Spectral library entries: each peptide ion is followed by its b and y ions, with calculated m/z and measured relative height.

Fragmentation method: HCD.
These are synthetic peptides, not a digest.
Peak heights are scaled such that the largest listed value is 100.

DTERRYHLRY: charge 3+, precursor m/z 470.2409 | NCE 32
[182.081,80] y1
[217.082,30] b2
[294.666,20] y4++
[329.667,60] b5++
[338.182,20] y2
[376.198,30] y5++
[451.266,100] y3
[454.248,40] y6++
[479.728,80] b7++
[536.270,60] b8++
[751.389,60] y5

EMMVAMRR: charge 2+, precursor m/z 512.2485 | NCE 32
[175.119,76] y1
[261.090,69] b2
[267.152,7] y4++
[316.687,10] y5++
[331.220,5] y2
[382.207,38] y6++
[392.131,21] b3
[447.727,100] y7++
[462.261,9] y3
[491.199,3] b4
[533.298,36] y4
[562.236,3] b5
[632.366,28] y5
[763.407,29] y6
[849.378,26] b7
[894.447,3] y7

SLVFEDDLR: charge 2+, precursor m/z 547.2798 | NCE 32
[175.119,8] y1
[201.123,92] b2
[288.203,59] y2
[300.192,15] b3
[397.688,3] y6++
[403.230,12] y3
[518.257,14] y4
[647.299,40] y5
[794.368,100] y6
[893.436,54] y7

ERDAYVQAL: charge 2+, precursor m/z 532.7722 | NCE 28
[132.102,37] y1
[203.139,58] y2
[286.151,1] b2
[318.143,4] b5++
[331.198,8] y3
[367.677,23] b6++
[401.178,2] b3
[430.266,1] y4
[431.706,21] b7++
[467.225,14] b8++
[472.215,6] b4
[635.278,79] b5
[734.347,92] b6
[862.405,100] b7
[933.442,31] b8

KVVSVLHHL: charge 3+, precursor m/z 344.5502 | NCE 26
[132.102,13] y1
[203.614,7] y3++
[228.171,3] b2
[260.156,22] y4++
[269.161,100] y2
[309.690,6] y5++
[327.239,11] b3
[353.206,8] y6++
[402.740,14] y7++
[406.220,84] y3
[414.271,32] b4
[450.774,3] b8++
[452.274,8] y8++
[513.340,21] b5
[519.304,52] y4
[618.372,13] y5
[626.424,2] b6
[705.404,55] y6
[763.482,14] b7
[804.473,8] y7

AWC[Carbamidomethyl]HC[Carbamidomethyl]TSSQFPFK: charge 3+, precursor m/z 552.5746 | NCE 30
[147.113,33] y1
[258.124,38] b2
[294.181,18] y2
[391.234,100] y3
[538.302,38] y4
[555.213,4] b4
[619.785,33] y10++
[666.361,10] y5
[699.800,91] y11++
[715.244,4] b5
[753.393,38] y6
[792.840,18] y12++
[840.425,37] y7
[941.473,21] y8
[1101.503,26] y9

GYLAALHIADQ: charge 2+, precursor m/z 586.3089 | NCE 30
[147.076,51] y1
[221.092,97] b2
[262.103,42] y2
[333.140,5] y3
[334.176,64] b3
[405.213,15] b4
[446.225,8] y4
[476.250,14] b5
[583.283,34] y5
[589.334,4] b6
[696.367,28] y6
[726.393,15] b7
[767.405,56] y7
[838.442,100] y8
[910.515,20] b9
[951.526,35] y9
[1025.542,13] b10

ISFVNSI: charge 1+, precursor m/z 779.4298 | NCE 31
[201.123,50] b2
[333.177,41] y3
[348.192,100] b3
[432.245,9] y4
[447.260,25] b4
[561.303,22] b5
[579.314,9] y5
[648.335,12] b6

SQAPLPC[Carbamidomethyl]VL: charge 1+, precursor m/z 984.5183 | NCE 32
[216.098,13] b2
[287.135,14] b3
[384.188,6] b4
[391.201,7] y3
[488.254,100] y4
[497.272,6] b5
[601.338,4] y5
[698.391,17] y6
[754.355,1] b7
[769.428,6] y7
[853.424,3] b8

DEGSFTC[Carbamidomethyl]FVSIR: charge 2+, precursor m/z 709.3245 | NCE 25
[175.119,22] y1
[245.077,65] b2
[288.203,12] y2
[302.098,41] b3
[375.235,91] y3
[389.130,40] b4
[391.205,2] y6++
[441.729,7] y7++
[474.303,29] y4
[515.263,12] y8++
[536.199,8] b5
[558.779,4] y9++
[587.290,13] y10++
[621.372,34] y5
[637.246,10] b6
[651.811,2] y11++
[781.403,65] y6
[797.277,3] b7
[882.450,100] y7
[944.345,3] b8
[1029.519,55] y8
[1043.414,6] b9
[1116.551,17] y9
[1130.446,1] b10
[1173.572,38] y10

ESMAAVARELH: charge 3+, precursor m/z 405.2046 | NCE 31
[156.077,82] y1
[217.082,3] b2
[269.161,15] y2
[313.174,9] y5++
[362.709,40] y6++
[398.227,69] y7++
[433.746,100] y8++
[499.266,19] y9++
[542.782,3] y10++
[554.305,5] y4
[625.342,30] y5
[724.410,18] y6
[795.447,13] y7
[866.484,9] y8

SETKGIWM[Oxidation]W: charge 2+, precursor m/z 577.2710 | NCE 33
[205.097,100] y1
[217.082,58] b2
[318.130,11] b3
[352.133,39] y2
[401.708,10] b7++
[446.225,7] b4
[475.226,11] b8++
[503.246,19] b5
[538.212,19] y3
[616.330,41] b6
[802.409,50] b7
[836.412,10] y6
[937.460,38] y7
[949.445,28] b8